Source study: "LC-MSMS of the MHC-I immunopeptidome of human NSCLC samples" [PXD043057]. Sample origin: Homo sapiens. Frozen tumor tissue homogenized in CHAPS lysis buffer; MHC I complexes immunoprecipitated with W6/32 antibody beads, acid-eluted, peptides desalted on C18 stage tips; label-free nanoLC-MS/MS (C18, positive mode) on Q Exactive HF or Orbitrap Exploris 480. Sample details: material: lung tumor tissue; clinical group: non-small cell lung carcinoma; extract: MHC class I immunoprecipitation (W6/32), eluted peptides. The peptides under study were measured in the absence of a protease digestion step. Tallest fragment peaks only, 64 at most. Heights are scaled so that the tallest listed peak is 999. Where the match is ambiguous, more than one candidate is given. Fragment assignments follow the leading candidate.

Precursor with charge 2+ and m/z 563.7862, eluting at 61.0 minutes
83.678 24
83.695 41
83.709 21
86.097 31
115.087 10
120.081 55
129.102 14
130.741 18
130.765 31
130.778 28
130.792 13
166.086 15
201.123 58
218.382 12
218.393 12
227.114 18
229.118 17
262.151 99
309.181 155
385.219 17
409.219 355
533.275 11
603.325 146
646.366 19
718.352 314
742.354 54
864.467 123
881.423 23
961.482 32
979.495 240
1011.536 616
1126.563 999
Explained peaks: 166.09 -> y1, 409.22 -> y3, 742.35 -> y6, 1011.54 -> y8, 229.12 -> b2, 385.22 -> b3, 603.33 -> b5, 718.35 -> b6, 961.48 -> b8, 881.42 -> y7-17, 201.12 -> a2, 1126.56 -> p, 86.10 -> Imm-L/I, 120.08 -> Imm-F
Top candidate: DIRAFDSRF
P(correct): 99%
Close rivals: none found
Modified residues: none
Elemental formula: C50H75N15O15
Precursor error: +1.0 ppm
Bond coverage: 6 of 8
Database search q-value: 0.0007
Measured neutral mass: 1125.558 Da
Order not fixed by the main ion series: A4-F5, S7-R8